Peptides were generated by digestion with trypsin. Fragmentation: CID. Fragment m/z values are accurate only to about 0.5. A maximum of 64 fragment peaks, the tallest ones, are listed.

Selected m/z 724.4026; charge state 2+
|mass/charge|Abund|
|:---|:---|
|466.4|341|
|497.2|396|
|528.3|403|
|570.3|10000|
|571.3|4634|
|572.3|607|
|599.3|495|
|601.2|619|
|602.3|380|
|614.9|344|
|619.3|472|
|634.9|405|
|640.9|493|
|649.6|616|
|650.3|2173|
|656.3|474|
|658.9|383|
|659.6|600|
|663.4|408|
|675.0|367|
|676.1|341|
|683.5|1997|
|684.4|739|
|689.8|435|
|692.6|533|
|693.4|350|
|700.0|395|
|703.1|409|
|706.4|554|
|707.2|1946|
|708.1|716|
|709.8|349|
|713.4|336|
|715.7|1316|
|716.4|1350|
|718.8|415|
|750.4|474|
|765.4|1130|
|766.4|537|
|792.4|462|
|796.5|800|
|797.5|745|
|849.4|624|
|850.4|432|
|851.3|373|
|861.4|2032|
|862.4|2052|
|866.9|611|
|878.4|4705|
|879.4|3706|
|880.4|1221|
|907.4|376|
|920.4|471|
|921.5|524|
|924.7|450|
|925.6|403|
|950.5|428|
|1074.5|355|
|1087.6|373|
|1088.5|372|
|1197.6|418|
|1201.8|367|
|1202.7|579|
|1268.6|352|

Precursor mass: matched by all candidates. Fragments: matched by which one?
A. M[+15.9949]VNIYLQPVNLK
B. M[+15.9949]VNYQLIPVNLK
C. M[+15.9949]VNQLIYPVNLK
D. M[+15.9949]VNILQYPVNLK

Chosen: B (M[+15.9949]VNYQLIPVNLK). b and y ion matches: 7 for A, 10 for B, 8 for C and 8 for D.

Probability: 0.99
Labelled peaks: 570.3: y5, 683.5: y6, 796.5: y7, 924.7: y8, 1087.6: y9, 765.4: b6, 878.4: b7, 1074.5: b9, 861.4: b7-NH3, 715.7: precursor-H2O 2+, 571.3: y5 M+1, 684.4: y6 M+1, 766.4: b6 M+1